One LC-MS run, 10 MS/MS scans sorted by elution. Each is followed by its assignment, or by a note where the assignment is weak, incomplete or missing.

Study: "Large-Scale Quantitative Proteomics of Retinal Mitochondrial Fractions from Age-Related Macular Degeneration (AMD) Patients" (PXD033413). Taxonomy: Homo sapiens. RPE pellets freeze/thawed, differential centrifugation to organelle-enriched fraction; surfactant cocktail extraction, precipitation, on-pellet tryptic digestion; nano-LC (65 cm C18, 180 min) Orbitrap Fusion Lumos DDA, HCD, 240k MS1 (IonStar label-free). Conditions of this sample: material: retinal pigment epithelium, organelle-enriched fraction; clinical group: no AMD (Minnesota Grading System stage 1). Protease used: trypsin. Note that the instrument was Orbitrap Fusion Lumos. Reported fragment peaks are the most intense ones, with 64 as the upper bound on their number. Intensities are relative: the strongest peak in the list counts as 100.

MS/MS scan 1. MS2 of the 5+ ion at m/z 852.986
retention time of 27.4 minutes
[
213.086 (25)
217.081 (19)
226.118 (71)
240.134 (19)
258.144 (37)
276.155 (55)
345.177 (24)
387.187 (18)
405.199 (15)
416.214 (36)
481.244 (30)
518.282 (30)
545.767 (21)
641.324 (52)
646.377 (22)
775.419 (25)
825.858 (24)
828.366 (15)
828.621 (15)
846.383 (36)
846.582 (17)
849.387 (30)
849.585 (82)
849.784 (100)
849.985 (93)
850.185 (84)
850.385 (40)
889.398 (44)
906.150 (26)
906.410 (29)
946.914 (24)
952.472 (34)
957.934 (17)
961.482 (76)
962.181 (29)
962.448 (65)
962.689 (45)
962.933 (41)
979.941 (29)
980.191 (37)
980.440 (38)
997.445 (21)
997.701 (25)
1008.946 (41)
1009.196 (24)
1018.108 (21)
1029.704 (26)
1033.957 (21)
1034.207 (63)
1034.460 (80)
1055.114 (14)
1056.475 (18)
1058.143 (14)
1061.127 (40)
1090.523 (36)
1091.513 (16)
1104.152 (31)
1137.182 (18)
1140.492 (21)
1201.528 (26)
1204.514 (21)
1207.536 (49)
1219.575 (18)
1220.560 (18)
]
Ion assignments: nothing assigned
Ranking: unknown

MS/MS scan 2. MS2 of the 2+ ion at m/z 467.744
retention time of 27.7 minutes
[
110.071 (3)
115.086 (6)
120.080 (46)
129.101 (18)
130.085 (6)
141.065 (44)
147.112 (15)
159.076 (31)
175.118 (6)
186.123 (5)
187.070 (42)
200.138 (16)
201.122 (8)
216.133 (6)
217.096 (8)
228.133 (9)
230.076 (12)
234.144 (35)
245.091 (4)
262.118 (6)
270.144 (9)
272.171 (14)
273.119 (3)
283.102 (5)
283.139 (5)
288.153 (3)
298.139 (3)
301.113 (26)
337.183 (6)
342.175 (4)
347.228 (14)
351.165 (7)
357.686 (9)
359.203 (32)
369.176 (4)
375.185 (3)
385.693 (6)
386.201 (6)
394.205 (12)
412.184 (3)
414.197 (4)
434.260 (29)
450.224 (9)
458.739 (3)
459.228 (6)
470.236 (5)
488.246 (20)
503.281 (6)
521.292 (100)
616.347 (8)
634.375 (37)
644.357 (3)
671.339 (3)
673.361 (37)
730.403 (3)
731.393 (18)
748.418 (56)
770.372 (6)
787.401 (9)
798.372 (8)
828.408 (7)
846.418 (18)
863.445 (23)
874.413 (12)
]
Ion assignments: nothing assigned
Ranking: not identified

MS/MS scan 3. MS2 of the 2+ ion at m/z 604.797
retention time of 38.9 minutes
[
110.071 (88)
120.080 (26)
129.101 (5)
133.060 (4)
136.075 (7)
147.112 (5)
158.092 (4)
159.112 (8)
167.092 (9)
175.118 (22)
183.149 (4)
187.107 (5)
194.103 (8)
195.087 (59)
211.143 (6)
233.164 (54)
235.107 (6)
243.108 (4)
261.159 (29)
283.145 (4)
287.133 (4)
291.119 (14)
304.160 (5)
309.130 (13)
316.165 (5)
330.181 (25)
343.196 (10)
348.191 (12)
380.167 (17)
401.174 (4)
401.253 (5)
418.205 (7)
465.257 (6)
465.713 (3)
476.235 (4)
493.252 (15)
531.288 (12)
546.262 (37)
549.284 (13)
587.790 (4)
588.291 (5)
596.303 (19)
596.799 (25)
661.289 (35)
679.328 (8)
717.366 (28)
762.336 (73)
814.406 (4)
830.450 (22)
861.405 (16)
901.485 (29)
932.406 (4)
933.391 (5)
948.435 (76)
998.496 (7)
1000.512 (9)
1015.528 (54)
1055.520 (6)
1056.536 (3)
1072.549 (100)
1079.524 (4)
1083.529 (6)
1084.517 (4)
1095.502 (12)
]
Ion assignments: 147.112: y1 +K | 948.435: y9 | 1095.502: y10 +F | 261.159: b2 +IF | 129.101: y1-H2O | 187.107: y2-NH3 | 465.713: y9-H2O^2 | 233.164: a2 | 120.080: imm F
Ranking: {"IFVNQDSNSGK": "low"}
Looks chimeric with: HGNALWLNER, charge 2, m/z 605.31; its peaks: 175.118: y1 | 195.087: b2 | 304.160: y2 | 309.130: b3 | 380.167: b4 | 418.205: y3 | 493.252: b5 | 531.288: y4 | 679.328: b6 | 717.366: y5 | 830.450: y6 | 901.485: y7 | 1015.528: y8 | 1072.549: y9

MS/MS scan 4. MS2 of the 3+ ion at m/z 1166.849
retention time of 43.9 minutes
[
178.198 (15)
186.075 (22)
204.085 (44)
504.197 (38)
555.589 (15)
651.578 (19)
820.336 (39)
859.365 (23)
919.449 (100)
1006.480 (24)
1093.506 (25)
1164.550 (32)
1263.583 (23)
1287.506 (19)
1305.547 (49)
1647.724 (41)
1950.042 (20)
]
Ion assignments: nothing assigned
Ranking: not identified

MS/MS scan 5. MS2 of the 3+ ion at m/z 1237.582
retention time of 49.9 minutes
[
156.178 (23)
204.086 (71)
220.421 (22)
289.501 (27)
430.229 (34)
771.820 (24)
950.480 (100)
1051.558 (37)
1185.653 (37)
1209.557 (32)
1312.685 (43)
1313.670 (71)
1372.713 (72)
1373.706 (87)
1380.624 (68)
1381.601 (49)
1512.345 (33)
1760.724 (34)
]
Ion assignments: nothing assigned
Ranking: unknown

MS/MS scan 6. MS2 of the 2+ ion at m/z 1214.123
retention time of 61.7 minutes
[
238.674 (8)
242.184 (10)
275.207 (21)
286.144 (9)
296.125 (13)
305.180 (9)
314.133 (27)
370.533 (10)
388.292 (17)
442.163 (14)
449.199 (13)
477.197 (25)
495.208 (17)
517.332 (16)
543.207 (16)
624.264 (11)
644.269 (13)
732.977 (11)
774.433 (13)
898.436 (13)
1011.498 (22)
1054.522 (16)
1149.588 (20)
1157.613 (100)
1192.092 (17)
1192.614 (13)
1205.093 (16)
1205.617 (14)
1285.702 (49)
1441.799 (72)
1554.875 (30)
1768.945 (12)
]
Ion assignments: nothing assigned
Ranking: not identified

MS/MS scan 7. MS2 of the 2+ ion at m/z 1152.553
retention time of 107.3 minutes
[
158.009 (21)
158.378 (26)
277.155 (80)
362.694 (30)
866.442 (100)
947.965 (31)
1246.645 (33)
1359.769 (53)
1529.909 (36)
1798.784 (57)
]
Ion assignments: 866.442: y7 | 277.155: b2 +IY
Ranking: {"IYNSPIYGADISGSLFDENTK": "very low"}

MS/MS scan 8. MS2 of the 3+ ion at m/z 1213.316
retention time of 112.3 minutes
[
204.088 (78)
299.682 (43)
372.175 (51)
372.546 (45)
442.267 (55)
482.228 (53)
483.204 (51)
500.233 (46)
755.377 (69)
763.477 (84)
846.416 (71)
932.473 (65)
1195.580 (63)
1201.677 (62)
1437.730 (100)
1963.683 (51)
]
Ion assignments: nothing assigned
Ranking: unidentified

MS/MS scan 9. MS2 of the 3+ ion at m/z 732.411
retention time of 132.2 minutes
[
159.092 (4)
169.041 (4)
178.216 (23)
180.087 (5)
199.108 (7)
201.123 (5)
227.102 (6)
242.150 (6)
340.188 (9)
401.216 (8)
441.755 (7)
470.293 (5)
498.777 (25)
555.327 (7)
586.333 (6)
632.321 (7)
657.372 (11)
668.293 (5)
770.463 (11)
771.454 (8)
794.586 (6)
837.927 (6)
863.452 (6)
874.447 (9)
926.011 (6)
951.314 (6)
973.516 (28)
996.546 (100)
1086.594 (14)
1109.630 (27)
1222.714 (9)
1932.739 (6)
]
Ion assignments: nothing assigned
Ranking: none found

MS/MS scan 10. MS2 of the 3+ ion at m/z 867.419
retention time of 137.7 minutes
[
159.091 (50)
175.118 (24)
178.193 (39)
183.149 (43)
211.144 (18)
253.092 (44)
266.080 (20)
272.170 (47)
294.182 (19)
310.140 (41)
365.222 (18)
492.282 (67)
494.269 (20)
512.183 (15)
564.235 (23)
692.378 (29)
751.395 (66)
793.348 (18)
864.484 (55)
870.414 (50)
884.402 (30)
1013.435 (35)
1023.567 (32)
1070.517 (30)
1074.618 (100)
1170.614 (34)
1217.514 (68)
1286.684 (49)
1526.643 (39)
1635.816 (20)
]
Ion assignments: nothing assigned
Ranking: no confident match